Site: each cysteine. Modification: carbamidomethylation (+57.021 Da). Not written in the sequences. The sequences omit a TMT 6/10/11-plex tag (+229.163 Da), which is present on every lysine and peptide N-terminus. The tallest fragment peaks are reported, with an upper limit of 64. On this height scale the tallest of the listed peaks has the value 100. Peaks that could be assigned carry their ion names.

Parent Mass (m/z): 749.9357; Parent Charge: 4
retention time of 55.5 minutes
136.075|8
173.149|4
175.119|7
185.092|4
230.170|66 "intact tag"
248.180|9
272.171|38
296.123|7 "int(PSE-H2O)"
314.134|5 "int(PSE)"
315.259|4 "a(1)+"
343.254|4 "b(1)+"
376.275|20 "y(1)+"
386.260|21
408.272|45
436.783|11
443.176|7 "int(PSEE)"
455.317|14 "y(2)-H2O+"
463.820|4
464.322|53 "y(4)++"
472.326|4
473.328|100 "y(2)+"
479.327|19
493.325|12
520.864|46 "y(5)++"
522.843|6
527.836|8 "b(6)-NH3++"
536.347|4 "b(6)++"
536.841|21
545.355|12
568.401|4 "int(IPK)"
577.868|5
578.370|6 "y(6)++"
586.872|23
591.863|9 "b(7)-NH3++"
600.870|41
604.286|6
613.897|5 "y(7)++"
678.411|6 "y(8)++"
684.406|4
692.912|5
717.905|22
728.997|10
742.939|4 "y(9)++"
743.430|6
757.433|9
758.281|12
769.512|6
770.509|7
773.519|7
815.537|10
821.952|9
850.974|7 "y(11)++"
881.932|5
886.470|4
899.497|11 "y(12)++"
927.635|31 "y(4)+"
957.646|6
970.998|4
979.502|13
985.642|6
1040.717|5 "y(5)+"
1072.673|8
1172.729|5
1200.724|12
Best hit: LKNGLSQPSEEEADIPKPK
Match probability: 90%
Molecular formula: C122[13C]16H230N28[15N]4O40
Monoisotopic mass: 2995.7365 Da
Error: -7.6 ppm
Intensity explained: 47%
Backbone bonds with an ion: 12 of 18
Protein match: Nucleolar RNA helicase 2 (Ddx21, Q9JIK5)
Organism: Mus musculus
Measured neutral mass: 2995.714 Da

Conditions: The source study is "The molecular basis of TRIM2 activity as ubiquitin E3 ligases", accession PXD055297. Species in the dataset: Homo sapiens and Mus musculus. Experimental condition: method: TMT isobaric labelling, high pH reversed-phase fractionation, nanoLC-MS/MS DDA; fraction: fraction 3. The digesting enzyme was trypsin. Dissociation method: HCD.